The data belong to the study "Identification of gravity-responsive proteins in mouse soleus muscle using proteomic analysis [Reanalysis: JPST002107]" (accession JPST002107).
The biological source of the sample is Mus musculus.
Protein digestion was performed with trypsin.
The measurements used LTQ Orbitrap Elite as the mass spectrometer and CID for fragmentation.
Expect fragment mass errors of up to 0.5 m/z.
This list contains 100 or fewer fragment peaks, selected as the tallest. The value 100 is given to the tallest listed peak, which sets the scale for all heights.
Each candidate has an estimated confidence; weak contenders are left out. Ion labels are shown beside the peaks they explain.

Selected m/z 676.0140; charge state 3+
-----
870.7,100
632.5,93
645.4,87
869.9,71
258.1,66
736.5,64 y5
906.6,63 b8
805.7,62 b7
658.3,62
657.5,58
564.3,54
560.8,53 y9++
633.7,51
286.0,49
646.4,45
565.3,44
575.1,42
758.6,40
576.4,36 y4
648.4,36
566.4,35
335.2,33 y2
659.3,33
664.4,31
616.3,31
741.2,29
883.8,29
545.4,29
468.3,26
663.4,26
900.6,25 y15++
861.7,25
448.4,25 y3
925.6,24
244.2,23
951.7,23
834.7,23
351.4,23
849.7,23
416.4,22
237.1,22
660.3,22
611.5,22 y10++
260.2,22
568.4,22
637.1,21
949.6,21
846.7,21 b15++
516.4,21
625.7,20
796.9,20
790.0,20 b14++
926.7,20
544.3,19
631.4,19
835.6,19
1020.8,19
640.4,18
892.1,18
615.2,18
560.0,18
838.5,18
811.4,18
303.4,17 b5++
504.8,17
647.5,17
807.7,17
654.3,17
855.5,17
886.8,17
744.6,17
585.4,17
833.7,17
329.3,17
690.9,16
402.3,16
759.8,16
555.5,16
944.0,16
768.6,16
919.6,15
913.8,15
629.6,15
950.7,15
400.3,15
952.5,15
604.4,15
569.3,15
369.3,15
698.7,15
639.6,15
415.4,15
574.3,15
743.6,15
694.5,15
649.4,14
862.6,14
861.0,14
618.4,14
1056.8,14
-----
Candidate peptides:
* ILLQHEATPSSLC[Carbamidomethyl]QLC[Carbamidomethyl]R - 99%
Calculated mass: 2025.0136 Da; Cleavages seen: 8 of 16; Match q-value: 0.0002; Protein: Ankyrin repeat and SOCS box protein 5 (Asb5, Q9D1A4); Position in protein: 282-298; Species: Mus musculus; Neutral mass: 2025.020 Da